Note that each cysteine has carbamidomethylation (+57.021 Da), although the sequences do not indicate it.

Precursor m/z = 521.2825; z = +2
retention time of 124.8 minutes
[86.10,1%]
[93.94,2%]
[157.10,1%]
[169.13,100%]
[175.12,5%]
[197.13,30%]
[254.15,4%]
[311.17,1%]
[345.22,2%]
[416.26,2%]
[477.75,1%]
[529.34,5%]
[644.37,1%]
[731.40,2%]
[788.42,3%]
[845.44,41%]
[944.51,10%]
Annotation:
m/z 86.10: imm L/I
m/z 157.10: internal-VG
m/z 169.13: a2
m/z 175.12: y1
m/z 197.13: b2
m/z 254.15: b3
m/z 311.17: b4
m/z 345.22: y3
m/z 416.26: y4
m/z 529.34: y5
m/z 644.37: y6
m/z 731.40: y7
m/z 788.42: y8
m/z 845.44: y9
m/z 944.51: y10
What it could be:
- PVGGSDLAGLR (prob. 0.90)
Modified residues: none | Elemental formula: C44H76N14O15 | Error: -10.6 ppm | Cleavages seen: 9 of 10 | Specificity: one end was not made by the enzyme

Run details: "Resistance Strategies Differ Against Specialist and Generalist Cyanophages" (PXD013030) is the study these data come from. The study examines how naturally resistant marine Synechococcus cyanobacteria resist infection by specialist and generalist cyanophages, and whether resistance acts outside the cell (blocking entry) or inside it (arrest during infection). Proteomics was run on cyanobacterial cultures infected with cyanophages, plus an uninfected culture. Recorded for this sample: organism: Synechococcus; treatment: cyanophage infection. Peptides were generated by digestion with trypsin. Recorded with HCD fragmentation (instrument: Q Exactive).